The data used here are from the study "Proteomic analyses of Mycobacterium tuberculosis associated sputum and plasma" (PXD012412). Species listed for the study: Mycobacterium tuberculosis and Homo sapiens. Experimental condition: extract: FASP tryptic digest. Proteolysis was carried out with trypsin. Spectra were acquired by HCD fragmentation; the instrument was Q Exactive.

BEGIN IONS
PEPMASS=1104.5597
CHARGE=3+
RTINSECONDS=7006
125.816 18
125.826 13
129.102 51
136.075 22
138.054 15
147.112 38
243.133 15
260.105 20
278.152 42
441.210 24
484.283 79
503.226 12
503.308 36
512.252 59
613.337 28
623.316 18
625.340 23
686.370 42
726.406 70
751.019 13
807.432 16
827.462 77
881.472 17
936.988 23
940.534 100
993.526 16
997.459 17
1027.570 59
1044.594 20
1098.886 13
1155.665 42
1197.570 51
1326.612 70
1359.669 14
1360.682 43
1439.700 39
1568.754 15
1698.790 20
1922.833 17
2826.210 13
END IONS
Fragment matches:
940.534 → b8
484.283 → b4
827.462 → b7
726.406 → b6
1326.612 → y11
1027.570 → b9
512.252 → y4
129.102 → y1-18
1197.570 → y10
278.152 → y2
686.370 → b12^2+
1155.665 → b10
1439.700 → y12
147.112 → y1
613.337 → b5
441.210 → y3
936.988 → b16^2+
625.340 → y5
136.075 → imm. Y
1698.790 → y14
260.105 → int MQ
997.459 → y8
807.432 → b14^2+
993.526 → b17^2+
243.133 → int EL
1098.886 → p-17^3+
Match: RVLDELTLSKTDLEMQIESLNEELAYMK
Match confidence: very strong, 99%
Elemental formula: C143H239N35O50S2; Bond coverage: 18 of 27; From protein: Keratin, type I cytoskeletal 13 (KRT13, P13646); Position in protein: 213-240; Taxon: Homo sapiens; Neutral mass: 3310.657 Da; Order not shown by the fragments: R1-D4, T11-D12, L13-E14, M15-Q16, S19-L20, N21-E23